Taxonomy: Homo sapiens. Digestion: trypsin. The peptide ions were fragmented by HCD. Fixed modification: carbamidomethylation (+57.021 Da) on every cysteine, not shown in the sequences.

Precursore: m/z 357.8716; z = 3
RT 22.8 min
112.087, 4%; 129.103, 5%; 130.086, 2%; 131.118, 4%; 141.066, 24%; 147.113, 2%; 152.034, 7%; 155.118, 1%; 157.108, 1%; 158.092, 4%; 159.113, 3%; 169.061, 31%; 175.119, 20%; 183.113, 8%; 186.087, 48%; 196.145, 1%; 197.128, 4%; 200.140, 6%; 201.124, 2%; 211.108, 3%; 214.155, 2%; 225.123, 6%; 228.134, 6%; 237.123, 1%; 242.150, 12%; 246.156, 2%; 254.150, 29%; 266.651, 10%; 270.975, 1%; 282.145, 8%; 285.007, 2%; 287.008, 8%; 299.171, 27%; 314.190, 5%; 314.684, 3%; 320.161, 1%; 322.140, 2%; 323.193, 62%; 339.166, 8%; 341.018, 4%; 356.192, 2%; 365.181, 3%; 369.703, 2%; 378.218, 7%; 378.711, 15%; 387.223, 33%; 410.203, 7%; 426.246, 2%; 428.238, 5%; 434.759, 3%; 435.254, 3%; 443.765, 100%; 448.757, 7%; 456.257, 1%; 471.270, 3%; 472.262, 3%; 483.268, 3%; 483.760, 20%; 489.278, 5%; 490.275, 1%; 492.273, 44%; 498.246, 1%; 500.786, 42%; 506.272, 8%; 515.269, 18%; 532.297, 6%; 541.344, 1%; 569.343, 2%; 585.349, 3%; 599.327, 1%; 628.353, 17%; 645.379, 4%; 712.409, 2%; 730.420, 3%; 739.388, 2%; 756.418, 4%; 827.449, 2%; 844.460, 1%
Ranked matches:
1. ANLQLSNRR - 0.99
Elemental formula: C43H78N18O14
Matched intensity: 75%
Bond coverage: 6 of 8
Source protein: Cingulin-like protein 1 (CGNL1, Q0VF96)
Protein positions: 1170-1178
Protein's organism: Homo sapiens
Neutral mass: 1070.593 Da
Peak labels: imm R-NH3 112.087, y1-H2O 157.108, a2 158.092, b2-NH3 169.061, y1 175.119, int(LS-H2O) 183.113, b2 186.087, int(NL-CO) 200.140, int(LS) 201.124, int(LQ-CO) 214.155, int(NL) 228.134, int(LQ) 242.150, y4^2 266.651, b3-NH3 282.145, b3 299.171, y2-NH3 314.190, y5-NH3^2 314.684, y5^2 323.193, int(NLQ) 356.192, y6-H2O^2 378.218, y6-NH3^2 378.711, y6^2 387.223, b4-NH3 410.203, y3-NH3 428.238, y7-H2O^2 434.759, y7-NH3^2 435.254, y7^2 443.765, int(LSNR) 471.270, y8-NH3^2 492.273, y8^2 500.786, y4-NH3 515.269, y4 532.297, y5-NH3 628.353, y5 645.379, y6-NH3 756.418